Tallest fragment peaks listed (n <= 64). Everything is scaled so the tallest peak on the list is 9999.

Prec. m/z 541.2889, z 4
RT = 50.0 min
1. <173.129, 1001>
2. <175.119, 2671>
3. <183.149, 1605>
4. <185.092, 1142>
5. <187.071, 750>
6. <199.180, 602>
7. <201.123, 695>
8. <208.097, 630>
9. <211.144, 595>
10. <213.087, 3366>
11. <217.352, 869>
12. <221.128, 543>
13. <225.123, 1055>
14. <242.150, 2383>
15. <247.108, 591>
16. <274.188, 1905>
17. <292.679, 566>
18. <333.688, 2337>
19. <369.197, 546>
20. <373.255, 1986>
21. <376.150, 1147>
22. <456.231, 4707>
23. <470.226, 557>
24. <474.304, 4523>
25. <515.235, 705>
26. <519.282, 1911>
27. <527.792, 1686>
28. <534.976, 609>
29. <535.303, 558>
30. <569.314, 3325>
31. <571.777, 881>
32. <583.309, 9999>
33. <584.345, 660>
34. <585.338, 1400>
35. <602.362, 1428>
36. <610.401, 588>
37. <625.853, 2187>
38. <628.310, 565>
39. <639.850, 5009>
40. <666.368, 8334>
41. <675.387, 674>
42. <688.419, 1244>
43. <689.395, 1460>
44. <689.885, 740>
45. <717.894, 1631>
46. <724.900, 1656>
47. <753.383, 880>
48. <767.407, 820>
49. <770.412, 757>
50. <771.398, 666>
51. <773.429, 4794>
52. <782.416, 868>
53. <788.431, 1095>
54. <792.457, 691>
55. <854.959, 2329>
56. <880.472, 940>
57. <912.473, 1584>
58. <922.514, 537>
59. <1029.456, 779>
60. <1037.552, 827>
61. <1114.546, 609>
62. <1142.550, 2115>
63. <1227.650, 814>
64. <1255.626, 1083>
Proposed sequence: IQPDYPPERSSLIPISGHR
Conf.: very high
PTMs: none
Elemental formula: C96H152N28O29
Precursor mass error: -0.7 ppm
Explained intensity: 35%
Bonds covered: 10 of 18
Protein: Histone deacetylase complex subunit SAP130 (Sap130, Q8BIH0)
Protein positions: 419-437
Precursor neutral mass: 2161.126 Da
Stretches of unproven order: I1-Q2, P7-I13, G17-H18
Assigned peaks:
* 175.119 = y1
* 225.123 = b2-NH3
* 242.150 = b2
* 333.688 = y6^2
* 369.197 = y3
* 376.150 = PDY internal
* 456.231 = y4
* 569.314 = y5
* 666.368 = y6
* 724.900 = y13^2
* 773.429 = y14^2
* 854.959 = y15^2
* 912.473 = y16^2
Likely also present: ILFRGTPHDQLVGEQTVVR [z=4] - y2 274.188, y3 373.255, y4 474.304, y5 602.362, y7 788.431, b9 1037.552

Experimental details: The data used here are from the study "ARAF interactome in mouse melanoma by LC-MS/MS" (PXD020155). Sample organism: Mus musculus. Conditions of this sample: strain: NRAS-mutated mouse melanoma cells; material: cultured melanoma cells; medium: HAM F-12 with 10% fetal bovine serum; extract: anti-ARAF immunoprecipitation, on-bead tryptic digest. Proteolytic enzyme: trypsin. How were the spectra acquired? On Q Exactive HF-X, using HCD.